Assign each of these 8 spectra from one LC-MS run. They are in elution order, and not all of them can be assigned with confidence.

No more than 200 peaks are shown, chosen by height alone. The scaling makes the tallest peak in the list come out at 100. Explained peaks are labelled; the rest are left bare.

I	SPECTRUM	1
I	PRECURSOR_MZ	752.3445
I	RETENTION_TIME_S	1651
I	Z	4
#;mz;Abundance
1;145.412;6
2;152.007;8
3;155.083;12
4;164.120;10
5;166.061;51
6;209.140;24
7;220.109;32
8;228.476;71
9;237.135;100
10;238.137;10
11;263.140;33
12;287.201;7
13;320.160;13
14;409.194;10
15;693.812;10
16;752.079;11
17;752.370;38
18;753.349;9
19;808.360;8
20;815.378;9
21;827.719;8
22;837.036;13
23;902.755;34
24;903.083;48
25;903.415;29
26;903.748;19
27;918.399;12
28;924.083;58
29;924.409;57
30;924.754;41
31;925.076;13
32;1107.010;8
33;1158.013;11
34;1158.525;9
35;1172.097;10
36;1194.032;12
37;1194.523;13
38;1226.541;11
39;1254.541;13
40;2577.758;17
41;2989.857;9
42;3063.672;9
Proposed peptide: not identified
Neutral mass: 3005.349 Da

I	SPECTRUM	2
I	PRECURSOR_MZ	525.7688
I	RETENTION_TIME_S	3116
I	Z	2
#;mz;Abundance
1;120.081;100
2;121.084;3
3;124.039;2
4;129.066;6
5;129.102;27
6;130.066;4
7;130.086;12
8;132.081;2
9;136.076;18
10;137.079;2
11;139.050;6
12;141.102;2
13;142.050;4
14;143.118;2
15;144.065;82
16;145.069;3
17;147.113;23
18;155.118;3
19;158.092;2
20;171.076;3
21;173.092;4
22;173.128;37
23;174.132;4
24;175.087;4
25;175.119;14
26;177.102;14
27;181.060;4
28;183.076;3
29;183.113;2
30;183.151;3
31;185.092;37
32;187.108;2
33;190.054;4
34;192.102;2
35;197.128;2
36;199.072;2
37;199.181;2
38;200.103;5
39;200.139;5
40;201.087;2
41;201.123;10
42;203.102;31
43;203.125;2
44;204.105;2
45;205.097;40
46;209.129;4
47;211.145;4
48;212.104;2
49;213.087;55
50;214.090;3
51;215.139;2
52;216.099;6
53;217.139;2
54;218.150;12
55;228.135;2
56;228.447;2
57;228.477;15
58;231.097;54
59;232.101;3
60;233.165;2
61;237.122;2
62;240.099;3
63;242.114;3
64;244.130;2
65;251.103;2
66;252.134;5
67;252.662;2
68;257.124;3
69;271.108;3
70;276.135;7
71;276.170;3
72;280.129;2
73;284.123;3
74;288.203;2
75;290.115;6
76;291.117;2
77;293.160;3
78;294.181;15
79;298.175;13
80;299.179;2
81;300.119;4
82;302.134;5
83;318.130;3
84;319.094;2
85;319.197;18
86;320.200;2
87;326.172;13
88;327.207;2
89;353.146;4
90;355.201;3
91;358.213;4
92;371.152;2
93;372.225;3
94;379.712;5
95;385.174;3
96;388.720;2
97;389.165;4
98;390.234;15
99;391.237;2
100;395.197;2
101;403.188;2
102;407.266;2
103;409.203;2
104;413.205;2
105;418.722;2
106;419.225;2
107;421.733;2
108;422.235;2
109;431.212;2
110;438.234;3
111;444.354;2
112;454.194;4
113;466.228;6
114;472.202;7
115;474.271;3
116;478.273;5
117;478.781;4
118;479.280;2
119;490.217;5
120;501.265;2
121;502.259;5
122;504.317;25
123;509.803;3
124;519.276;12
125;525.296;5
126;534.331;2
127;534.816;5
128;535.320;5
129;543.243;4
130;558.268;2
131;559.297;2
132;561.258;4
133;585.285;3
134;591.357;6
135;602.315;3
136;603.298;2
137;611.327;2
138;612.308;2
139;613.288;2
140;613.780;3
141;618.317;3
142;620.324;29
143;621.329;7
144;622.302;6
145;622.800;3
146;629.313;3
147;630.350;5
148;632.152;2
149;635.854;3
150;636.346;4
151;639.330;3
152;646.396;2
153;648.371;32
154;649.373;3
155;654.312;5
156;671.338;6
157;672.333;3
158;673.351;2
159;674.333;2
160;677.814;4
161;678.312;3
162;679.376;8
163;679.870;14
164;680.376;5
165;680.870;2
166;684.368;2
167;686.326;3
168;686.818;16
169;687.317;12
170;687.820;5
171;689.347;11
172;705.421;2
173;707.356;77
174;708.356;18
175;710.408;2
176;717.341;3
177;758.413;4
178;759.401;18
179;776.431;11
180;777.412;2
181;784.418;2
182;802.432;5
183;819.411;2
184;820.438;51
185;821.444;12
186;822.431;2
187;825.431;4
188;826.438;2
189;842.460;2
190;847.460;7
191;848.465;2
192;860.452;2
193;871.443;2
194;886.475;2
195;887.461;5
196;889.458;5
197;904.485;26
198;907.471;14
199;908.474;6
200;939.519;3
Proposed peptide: no confident match
Neutral mass: 1049.523 Da

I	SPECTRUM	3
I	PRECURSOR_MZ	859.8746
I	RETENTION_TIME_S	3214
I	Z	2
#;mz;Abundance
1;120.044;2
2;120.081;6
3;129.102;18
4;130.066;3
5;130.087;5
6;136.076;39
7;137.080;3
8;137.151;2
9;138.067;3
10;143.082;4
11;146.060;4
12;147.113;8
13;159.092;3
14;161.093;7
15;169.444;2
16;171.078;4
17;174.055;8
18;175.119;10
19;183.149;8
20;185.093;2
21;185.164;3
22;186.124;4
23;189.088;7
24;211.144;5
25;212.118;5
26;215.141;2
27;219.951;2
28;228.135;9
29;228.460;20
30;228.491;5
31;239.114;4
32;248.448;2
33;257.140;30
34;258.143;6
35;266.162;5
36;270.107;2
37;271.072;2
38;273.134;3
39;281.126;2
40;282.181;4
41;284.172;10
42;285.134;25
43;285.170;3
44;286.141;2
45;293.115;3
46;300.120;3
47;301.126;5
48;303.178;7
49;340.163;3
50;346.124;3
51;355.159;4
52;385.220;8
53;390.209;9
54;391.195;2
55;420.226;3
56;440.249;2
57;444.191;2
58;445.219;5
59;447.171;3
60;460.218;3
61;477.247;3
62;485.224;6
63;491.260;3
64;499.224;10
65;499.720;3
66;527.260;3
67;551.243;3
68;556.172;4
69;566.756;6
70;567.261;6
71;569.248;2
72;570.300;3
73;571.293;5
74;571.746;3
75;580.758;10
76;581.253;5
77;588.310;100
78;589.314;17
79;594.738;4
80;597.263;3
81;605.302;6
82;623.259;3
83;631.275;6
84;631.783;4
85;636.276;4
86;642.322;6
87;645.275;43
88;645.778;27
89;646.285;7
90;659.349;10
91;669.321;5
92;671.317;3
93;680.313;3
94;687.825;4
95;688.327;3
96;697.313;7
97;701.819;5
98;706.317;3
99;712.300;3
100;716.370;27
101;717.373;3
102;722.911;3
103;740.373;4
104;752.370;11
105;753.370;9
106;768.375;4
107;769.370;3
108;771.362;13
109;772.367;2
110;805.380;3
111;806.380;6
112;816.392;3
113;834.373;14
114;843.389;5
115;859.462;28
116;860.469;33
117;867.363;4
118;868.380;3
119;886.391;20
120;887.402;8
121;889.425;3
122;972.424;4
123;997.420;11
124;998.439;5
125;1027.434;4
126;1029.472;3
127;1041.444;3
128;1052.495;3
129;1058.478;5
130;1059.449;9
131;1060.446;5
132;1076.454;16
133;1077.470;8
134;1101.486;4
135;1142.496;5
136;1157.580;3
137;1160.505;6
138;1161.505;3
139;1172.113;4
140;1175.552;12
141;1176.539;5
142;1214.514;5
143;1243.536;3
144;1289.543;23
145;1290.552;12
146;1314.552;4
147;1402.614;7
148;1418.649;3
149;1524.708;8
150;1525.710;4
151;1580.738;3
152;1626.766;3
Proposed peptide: unknown
Neutral mass: 1717.735 Da

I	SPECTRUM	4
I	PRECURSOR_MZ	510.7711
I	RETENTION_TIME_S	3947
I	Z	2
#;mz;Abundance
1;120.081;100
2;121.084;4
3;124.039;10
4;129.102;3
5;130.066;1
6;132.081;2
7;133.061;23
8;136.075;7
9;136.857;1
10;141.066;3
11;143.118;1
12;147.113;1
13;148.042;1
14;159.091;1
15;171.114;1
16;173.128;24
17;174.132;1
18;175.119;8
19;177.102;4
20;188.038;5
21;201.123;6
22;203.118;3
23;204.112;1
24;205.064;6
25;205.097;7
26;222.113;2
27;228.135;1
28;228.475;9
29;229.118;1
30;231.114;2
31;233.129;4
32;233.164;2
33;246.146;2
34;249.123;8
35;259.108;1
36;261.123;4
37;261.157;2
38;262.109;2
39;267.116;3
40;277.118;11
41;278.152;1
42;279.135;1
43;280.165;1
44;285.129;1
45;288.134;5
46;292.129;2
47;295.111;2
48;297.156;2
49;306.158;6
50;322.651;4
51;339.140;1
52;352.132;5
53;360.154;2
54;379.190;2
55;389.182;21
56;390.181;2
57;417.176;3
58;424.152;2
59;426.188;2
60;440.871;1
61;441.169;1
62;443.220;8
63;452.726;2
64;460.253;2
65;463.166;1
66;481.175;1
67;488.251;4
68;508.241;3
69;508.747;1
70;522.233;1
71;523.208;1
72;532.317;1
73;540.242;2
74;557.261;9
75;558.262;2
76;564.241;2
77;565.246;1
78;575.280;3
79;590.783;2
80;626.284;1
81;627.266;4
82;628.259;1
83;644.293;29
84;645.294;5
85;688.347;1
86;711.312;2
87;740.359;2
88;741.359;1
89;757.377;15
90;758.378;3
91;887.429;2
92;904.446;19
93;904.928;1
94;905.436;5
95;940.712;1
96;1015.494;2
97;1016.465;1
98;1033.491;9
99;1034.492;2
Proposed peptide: no peptide assigned
Neutral mass: 1019.528 Da

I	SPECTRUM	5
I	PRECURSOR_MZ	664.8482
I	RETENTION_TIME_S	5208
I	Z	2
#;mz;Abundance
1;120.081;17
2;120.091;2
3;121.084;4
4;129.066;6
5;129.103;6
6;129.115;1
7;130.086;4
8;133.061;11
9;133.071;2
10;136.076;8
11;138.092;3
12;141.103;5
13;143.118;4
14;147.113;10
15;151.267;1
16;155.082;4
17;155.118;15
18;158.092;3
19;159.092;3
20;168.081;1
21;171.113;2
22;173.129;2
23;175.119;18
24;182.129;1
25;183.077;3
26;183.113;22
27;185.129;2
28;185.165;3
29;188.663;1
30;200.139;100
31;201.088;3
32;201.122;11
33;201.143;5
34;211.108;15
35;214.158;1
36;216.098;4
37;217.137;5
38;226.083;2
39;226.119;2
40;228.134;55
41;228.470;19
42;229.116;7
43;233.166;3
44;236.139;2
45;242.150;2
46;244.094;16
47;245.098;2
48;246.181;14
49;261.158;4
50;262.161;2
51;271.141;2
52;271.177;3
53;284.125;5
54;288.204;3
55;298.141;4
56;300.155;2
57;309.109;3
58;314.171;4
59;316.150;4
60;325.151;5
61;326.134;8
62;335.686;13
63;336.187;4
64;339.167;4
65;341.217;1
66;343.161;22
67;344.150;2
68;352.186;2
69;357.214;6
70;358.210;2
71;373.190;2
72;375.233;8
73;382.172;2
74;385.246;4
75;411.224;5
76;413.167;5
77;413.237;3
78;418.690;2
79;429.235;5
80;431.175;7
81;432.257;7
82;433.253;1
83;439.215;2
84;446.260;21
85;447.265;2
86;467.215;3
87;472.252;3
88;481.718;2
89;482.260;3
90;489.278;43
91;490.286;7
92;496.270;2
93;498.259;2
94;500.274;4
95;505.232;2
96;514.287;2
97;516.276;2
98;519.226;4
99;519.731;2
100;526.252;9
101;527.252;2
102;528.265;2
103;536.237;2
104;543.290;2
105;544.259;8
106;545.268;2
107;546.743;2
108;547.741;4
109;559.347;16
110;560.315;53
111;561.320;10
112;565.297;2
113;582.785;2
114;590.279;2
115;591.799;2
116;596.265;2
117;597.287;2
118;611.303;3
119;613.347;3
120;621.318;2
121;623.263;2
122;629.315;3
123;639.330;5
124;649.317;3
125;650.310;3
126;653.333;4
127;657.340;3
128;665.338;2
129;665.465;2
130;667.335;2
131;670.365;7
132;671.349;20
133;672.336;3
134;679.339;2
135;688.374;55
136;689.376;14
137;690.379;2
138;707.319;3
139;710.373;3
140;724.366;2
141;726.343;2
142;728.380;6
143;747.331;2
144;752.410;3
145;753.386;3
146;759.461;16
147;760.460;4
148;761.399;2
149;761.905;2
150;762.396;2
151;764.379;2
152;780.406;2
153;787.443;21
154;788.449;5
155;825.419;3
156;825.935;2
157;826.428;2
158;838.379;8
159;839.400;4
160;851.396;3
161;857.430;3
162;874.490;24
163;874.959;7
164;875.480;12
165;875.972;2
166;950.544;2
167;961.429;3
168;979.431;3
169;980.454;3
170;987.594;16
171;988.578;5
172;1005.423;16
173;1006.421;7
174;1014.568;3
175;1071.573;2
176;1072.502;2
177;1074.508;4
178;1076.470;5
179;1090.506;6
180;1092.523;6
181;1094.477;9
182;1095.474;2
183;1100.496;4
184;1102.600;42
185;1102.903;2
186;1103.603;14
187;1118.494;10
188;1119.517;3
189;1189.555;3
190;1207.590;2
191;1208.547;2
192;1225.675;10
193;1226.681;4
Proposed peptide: none found
Neutral mass: 1327.682 Da
Part of the spectrum fits: NLDLDSIIAEVK [z=2] - y1 (147.113); b2 (228.134); y2 (246.181); b3 (343.161); y4 (446.260); y5 (559.347); y7 (759.461); y8 (874.490); y10 (1102.600)

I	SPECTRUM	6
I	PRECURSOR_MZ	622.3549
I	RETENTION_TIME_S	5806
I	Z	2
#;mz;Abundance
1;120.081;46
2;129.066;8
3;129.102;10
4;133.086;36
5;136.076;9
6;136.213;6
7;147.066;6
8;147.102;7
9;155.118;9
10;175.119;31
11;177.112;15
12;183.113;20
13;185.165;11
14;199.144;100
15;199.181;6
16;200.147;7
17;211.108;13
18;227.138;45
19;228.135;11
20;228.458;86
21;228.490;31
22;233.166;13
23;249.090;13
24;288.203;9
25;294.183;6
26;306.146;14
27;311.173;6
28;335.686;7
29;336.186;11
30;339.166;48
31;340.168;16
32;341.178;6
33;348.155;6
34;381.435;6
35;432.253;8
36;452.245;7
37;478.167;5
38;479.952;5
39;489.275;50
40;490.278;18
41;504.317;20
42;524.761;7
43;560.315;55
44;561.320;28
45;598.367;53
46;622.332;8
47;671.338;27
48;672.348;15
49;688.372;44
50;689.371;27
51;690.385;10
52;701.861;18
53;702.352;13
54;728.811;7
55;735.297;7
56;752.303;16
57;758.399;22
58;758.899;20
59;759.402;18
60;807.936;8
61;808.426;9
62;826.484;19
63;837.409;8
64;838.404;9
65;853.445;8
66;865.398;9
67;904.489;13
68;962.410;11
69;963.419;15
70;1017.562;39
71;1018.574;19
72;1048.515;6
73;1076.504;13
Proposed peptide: not identified
Neutral mass: 1242.695 Da

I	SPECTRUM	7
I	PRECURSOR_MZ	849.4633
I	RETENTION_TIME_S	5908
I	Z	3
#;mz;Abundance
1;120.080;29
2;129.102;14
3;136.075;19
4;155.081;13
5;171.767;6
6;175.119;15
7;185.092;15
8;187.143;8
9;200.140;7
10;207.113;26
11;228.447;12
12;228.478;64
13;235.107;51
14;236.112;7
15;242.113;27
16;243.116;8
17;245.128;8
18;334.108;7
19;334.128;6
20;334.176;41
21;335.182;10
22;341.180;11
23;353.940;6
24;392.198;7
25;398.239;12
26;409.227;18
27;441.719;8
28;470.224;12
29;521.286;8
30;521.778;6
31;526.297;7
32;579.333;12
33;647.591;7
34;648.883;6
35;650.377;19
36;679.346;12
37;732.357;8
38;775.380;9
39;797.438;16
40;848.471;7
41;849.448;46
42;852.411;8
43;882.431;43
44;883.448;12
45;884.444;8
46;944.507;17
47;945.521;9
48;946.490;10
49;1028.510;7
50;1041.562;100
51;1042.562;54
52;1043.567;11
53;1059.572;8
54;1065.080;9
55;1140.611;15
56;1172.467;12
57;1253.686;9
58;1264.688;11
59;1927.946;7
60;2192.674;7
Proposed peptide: not identified
Neutral mass: 2545.368 Da

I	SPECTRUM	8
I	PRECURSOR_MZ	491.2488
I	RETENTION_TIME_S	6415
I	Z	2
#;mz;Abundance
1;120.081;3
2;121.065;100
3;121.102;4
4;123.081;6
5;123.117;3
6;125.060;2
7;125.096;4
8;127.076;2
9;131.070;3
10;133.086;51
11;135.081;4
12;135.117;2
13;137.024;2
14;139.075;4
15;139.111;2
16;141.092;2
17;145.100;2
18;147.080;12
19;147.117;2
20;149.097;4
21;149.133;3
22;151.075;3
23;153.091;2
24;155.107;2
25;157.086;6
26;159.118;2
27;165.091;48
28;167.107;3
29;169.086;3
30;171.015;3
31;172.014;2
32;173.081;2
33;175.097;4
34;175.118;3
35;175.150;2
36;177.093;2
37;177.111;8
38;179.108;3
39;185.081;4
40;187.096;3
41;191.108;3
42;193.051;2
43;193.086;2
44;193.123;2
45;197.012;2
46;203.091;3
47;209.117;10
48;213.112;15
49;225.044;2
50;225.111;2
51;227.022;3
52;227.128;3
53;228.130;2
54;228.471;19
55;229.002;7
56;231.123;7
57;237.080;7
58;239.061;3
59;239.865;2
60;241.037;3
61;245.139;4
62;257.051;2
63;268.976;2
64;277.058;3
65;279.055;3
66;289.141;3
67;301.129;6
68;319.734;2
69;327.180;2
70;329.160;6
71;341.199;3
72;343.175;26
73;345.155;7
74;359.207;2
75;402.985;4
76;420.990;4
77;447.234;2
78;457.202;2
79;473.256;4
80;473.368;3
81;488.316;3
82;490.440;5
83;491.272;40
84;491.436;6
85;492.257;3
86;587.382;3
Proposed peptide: no peptide assigned
Neutral mass: 980.483 Da

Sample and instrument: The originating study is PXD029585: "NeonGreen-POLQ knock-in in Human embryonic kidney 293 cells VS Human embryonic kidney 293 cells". This sample is of Homo sapiens origin. Pull-down of endogenously NeonGreen-tagged DNA polymerase theta (Polθ) from nuclear extracts of HEK-293T knock-in cells to identify its binding partners, compared with the same beads incubated in extracts of untagged parental HEK cells. The study addresses how Polθ repairs DNA double-strand breaks in mitosis and interacts with homologous recombination proteins; three independent experiments were analysed. Conditions of this sample: strain: HEK-293T; material: nuclear extract; extract: mNeonGreen-Trap immunoprecipitation. Proteins were subjected to digestion with trypsin. MS instrument: Orbitrap Exploris 480 | fragmentation: HCD.